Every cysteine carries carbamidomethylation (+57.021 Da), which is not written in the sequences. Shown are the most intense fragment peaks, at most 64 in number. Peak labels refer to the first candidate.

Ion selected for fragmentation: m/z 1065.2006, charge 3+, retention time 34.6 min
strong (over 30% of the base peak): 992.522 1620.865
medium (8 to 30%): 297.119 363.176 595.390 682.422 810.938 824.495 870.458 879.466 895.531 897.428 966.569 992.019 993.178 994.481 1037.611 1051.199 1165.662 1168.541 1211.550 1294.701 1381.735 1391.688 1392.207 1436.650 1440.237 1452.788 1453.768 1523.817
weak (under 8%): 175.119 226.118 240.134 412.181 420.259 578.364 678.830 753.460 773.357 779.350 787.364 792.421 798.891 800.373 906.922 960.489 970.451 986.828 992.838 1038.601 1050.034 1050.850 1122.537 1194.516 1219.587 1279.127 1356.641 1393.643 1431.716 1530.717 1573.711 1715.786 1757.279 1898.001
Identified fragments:
- 175.12: y1
- 595.39: y5
- 682.42: y6
- 753.46: y7
- 824.50: y8
- 895.53: y9
- 966.57: y10
- 1037.61: y11
- 1165.66: y13
- 1294.70: y14
- 1381.74: y15
- 1452.79: y16
- 1523.82: y17
- 1620.87: y18
- 810.94: y18(2+)
- 879.47: y19(2+)
- 992.02: y21(2+)
- 1279.13: y27(2+)
- 1391.69: y29(2+)
- 1440.24: y30(2+)
- 960.49: y30(3+)
- 992.84: y31(3+)
- 412.18: b4
- 1211.55: b12
- 1436.65: b14
- 1573.71: b15
- 787.36: b15(2+)
- 906.92: b18(2+)
- 578.36: y5-NH3
- 870.46: y19-H2O(2+)
- 1219.59: y26-H2O(2+)
- 1431.72: y30-NH3(2+)
- 297.12: b3-H2O
- 1194.52: b12-NH3
- 226.12: int(PQ)
- 240.13: int(PAA)
- 363.18: int(PQH)
- 420.26: int(PPPK)
- 992.52: y21(2+)+i
- 993.18: y31(3+)+i
Possible sequences: {"[+43.0058]-SSPPPKTEAASDPQHPAASEGAAAAAASPPLLR": 0.99}
Explained intensity: 75%
Bonds covered: 20 of 32
Protein: Synaptic vesicle membrane protein VAT-1 homolog (VAT1, Q99536)

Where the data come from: In terms of species, the sample is from Homo sapiens. Sample conditions: clinical group: histologically normal; time: fetal; material: testis; extract: basic reversed-phase peptide fractionation; method: basic reversed-phase fractionation, LTQ Orbitrap Elite; fraction: 21. Spectra were acquired by HCD fragmentation.